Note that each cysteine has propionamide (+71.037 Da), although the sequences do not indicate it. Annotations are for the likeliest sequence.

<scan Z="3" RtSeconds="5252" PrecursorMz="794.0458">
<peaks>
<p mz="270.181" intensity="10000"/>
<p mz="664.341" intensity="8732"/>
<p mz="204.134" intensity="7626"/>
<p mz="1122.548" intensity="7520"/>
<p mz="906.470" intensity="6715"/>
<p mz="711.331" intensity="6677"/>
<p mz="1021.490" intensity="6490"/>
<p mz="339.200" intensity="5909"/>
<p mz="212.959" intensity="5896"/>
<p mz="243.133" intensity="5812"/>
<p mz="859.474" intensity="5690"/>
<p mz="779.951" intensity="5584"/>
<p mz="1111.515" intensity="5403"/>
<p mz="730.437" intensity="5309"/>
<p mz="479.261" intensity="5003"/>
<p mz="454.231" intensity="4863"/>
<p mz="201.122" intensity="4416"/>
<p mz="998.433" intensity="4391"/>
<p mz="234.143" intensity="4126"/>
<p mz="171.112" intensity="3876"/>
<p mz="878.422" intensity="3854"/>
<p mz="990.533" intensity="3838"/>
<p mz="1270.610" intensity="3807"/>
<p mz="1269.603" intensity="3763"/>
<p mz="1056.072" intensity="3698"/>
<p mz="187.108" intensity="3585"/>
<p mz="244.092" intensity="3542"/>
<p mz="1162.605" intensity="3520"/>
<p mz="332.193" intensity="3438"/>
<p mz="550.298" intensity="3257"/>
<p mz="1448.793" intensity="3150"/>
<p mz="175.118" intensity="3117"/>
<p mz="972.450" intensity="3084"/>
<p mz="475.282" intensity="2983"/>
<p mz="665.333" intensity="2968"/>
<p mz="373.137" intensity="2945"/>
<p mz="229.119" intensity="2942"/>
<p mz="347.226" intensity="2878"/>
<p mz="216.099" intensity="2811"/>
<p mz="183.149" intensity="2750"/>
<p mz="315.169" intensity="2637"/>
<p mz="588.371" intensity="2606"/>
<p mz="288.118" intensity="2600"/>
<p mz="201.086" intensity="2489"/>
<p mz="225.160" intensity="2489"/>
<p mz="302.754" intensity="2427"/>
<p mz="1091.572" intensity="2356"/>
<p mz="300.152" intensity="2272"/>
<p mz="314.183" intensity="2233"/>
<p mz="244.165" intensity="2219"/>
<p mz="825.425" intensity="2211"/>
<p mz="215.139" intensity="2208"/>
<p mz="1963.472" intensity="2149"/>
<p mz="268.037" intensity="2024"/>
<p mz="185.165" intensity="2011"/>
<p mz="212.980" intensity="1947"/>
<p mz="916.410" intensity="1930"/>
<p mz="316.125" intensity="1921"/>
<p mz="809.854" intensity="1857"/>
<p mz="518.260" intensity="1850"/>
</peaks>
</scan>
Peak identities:
- 204.13: y2 +GK
- 332.19: y3 +Q
- 479.26: y4 +F
- 550.30: y5 +A
- 664.34: y6 +N
- 906.47: y8 +LE
- 1021.49: y9 +D
- 1122.55: y10 +T
- 1269.60: y11 +F
- 288.12: b3 +SAE
- 998.43: b10
- 1111.52: b11 +L
- 187.11: y2-NH3
- 314.18: y3-H2O
- 315.17: y3-NH3
- 339.20: int. PLQ
- 373.14: int. DAAD
- 454.23: int. PLQD
- 1270.61: y11 iso1
Best candidate: SAEPLQDAADLFTDLENAFQGK
Est. probability: 99%
Modified residues: none
Error: -3.1 ppm
Matched intensity: 39%
Neutral mass: 2379.116 Da
Probably mixed in: LGVIIDLAHVSVATMEAALQLSK, charge 3, m/z 793.78; its peaks: b2 171.11, y2 234.14, b3 270.18, y3 347.23, y5 588.37, y9 990.53, y10 1091.57, y11 1162.61

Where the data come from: Species sampled: Bos taurus. Experimental condition: strain: German Holstein; material: kidney cortex and medulla; medium: total mixed ration, 15% crude protein. The peptides come from proteins digested with trypsin. For these measurements the instrument was Q Exactive HF.